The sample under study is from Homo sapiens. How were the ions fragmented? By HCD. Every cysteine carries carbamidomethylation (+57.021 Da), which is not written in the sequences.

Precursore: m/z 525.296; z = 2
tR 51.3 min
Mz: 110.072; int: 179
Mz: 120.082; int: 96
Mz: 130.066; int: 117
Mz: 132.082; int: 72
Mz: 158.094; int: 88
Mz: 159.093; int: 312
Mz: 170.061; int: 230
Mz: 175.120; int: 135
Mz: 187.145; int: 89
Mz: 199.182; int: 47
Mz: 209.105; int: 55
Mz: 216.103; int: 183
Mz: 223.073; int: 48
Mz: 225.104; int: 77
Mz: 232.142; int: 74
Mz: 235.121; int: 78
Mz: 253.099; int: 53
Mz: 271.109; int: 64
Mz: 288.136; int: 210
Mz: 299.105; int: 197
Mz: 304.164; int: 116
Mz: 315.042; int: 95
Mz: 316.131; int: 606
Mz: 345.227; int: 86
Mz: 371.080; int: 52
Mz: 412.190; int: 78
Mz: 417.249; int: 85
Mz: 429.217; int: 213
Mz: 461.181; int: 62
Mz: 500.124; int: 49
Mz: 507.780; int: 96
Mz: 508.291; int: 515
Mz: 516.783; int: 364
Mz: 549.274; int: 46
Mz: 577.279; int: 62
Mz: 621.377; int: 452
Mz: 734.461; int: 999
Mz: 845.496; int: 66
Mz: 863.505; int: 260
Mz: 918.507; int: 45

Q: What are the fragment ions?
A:
158.094 y1-NH3
159.093 imm. W
175.120 y1
232.142 y2
288.136 a2
316.131 b2
345.227 y3
429.217 b3
508.291 y4
516.783 precursor-NH3^2
621.377 y5
734.461 y6
845.496 y7-H2O
863.505 y7

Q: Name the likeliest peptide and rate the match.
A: WELIYIGR 0.99

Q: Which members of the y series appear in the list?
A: y1, y2, y3, y4, y5, y6 and y7.

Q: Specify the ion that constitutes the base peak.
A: m/z 734.461 corresponds to y6, i.e. the last 6 residues (LIYIGR), charge 1+.